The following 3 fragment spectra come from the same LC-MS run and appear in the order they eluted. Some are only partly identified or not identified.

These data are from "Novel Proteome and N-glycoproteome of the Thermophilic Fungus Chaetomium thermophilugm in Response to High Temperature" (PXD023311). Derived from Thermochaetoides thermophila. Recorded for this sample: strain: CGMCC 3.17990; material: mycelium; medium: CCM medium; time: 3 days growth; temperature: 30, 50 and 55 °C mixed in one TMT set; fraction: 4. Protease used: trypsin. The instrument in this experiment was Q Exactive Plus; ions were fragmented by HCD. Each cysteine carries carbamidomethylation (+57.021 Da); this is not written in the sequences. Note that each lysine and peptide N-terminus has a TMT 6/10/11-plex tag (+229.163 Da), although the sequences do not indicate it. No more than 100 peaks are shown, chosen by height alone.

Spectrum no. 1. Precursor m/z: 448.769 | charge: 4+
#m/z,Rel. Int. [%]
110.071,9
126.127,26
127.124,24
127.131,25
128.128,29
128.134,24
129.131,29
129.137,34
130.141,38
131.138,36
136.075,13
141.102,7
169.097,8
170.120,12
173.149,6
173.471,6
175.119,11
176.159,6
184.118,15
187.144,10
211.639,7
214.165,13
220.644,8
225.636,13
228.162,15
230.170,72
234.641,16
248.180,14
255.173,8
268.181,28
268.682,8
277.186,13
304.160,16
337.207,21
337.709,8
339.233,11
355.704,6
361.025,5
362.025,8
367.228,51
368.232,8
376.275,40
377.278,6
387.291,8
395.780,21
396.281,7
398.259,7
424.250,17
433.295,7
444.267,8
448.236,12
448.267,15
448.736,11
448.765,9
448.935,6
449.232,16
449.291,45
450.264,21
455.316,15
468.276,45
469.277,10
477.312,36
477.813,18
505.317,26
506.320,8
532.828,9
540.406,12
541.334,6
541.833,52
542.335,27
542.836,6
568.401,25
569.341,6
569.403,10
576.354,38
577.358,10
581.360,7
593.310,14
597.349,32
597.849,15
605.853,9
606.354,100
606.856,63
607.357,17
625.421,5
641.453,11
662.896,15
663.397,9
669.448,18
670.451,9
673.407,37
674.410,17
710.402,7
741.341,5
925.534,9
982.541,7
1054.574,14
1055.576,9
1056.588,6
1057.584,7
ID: no peptide assigned

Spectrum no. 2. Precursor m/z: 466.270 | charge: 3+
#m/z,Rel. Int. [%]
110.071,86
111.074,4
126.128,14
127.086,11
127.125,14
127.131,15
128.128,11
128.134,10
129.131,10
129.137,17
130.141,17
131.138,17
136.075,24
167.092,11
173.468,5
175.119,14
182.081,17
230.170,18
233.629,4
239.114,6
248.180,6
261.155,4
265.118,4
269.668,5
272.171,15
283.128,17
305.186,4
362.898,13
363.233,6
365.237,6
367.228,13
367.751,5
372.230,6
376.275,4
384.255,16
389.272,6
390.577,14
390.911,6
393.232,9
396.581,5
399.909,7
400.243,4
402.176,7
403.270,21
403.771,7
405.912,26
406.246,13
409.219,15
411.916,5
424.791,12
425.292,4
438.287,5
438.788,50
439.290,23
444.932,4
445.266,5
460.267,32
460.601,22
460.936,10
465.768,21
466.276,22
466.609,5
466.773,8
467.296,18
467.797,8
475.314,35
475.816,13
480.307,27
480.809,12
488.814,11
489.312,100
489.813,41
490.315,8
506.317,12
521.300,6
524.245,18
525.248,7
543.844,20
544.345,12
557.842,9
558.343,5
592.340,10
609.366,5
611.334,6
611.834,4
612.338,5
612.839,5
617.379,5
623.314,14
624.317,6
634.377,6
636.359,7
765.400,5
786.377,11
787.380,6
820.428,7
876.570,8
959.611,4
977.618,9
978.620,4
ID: KFAATHTY
Estimated probability: 99%
Also possible: n/a
Mods: only the fixed ones
Formula: C60[13C]8H103N13[15N]2O16
Explained intensity: 54%
Bond coverage: 6 of 7
Cleavage: one end was not made by the enzyme
Peaks accounted for:
182.081: y1 +Y
283.128: y2 +T
367.751: b2++ +KF
403.270: b3++ +A
876.570: b4 +A
438.788: b4++
977.618: b5 +T
489.312: b5++
557.842: b6++ +H
265.118: y2-H2O
402.176: y3-H2O
959.611: b5-H2O
480.307: b5-H2O++
460.267: prec-H2O+++
239.114: internal-TH
110.071: imm(H)
136.075: imm(Y)
230.170: cleaved tag
126.128: reporter ion
127.125: reporter ion
127.131: reporter ion
128.128: reporter ion
128.134: reporter ion
129.131: reporter ion
129.137: reporter ion
130.141: reporter ion
131.138: reporter ion
111.074: imm(H) isotope
403.771: b3++ isotope
439.290: b4++ isotope
460.601: prec-H2O+++ isotope
460.936: prec-H2O+++ 2nd isotope
480.809: b5-H2O++ isotope
489.813: b5++ isotope
490.315: b5++ 2nd isotope
558.343: b6++ isotope
978.620: b5 isotope

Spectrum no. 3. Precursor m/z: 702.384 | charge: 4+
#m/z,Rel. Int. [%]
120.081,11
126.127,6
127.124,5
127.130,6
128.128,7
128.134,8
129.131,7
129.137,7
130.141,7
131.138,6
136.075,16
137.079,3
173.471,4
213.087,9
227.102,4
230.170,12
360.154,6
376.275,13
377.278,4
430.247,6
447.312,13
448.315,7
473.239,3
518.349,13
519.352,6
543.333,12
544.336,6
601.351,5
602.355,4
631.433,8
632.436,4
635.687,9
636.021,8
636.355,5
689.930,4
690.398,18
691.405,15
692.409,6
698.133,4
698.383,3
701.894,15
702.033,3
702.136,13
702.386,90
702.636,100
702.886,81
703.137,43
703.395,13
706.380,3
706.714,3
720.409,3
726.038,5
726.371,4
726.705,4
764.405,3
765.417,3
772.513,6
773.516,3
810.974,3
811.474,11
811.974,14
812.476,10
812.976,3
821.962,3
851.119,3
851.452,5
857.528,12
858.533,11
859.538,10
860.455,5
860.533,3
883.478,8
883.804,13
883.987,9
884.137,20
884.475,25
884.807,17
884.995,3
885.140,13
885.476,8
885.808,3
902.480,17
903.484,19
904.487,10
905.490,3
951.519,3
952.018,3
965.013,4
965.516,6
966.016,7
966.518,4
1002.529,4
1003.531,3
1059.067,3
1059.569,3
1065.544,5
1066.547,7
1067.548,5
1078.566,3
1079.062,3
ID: AEIFPDYVNEKYPELAAK with a sodium ion in place of a proton (+21.982 Da) (unlocalised)
Estimated probability: 90%
Also possible: n/a
Peaks accounted for:
376.275: y1 +K
447.312: y2 +A
518.349: y3 +A
631.433: y4 +L
857.528: y6 +PE
821.962: y10++
635.687: y12+++ +YV
1059.067: y14++ +PD
706.380: y14+++
430.247: b2 +AE
543.333: b3 +I
690.398: b4 +F
902.480: b6 +PD
1065.544: b7 +Y
698.133: prec-NH3++++
702.386: prec++++
213.087: internal-PD
227.102: internal-PE
360.154: internal-FPD
473.239: internal-IFPD
120.081: imm(F)
136.075: imm(Y)
230.170: cleaved tag
126.127: reporter ion
127.124: reporter ion
127.130: reporter ion
128.128: reporter ion
128.134: reporter ion
129.131: reporter ion
129.137: reporter ion
130.141: reporter ion
131.138: reporter ion
137.079: imm(Y) isotope
377.278: y1 isotope
448.315: y2 isotope
519.352: y3 isotope
544.336: b3 isotope
632.436: y4 isotope
636.021: y12+++ isotope
636.355: y12+++ 2nd isotope
691.405: b4 isotope
692.409: b4 2nd isotope
698.383: prec-NH3++++ isotope
702.636: prec++++ isotope
702.886: prec++++ 2nd isotope
703.137: prec++++ 3rd isotope
706.714: y14+++ isotope
858.533: y6 isotope
859.538: y6 2nd isotope
903.484: b6 isotope
904.487: b6 2nd isotope
905.490: b6 3rd isotope
1059.569: y14++ isotope